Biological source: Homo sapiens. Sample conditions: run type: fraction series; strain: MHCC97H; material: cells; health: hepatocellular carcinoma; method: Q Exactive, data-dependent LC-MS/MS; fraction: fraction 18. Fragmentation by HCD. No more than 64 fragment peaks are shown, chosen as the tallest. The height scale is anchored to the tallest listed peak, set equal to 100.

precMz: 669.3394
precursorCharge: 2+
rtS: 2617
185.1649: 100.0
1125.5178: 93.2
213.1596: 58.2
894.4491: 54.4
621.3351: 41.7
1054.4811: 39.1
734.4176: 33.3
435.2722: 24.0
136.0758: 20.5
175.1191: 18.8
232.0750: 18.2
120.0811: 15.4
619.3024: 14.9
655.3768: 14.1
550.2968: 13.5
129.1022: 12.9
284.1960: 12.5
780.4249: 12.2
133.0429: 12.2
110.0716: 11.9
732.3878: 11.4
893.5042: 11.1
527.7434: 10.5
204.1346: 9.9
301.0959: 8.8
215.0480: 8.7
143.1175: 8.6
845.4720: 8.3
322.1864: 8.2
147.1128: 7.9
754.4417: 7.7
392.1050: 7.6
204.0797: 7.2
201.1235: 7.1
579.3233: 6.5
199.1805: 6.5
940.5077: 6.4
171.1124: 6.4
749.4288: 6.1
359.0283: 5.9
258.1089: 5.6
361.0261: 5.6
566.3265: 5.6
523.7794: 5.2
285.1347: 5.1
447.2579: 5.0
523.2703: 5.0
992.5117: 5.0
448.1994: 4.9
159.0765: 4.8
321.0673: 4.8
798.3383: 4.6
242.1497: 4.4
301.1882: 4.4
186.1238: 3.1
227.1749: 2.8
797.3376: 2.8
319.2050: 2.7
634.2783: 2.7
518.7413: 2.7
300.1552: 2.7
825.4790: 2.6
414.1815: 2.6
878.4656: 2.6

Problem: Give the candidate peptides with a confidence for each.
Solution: LVAC(cam)C(cam)LADIFR
Certainty: confident
Lower-ranked matches: none close

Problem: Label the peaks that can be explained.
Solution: y1 (175.1191), y2 (322.1864), y3 (435.2722), y4 (550.2968), y5 (621.3351), y6 (734.4176), y7 (894.4491), y8 (1054.4811), y8++ (527.7434), y9 (1125.5178), b2 (213.1596), b3 (284.1960), y8-H2O++ (518.7413), a2 (185.1649), internal-VA-CO (143.1175), internal-VA (171.1124), internal-AC(cam)-CO (204.0797), internal-AC(cam) (232.0750), internal-LAD (300.1552), internal-C(cam)C(cam) (321.0673), internal-AC(cam)C(cam) (392.1050), F immonium (120.0811), C(cam) immonium (133.0429)

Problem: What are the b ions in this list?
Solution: b2 and b3.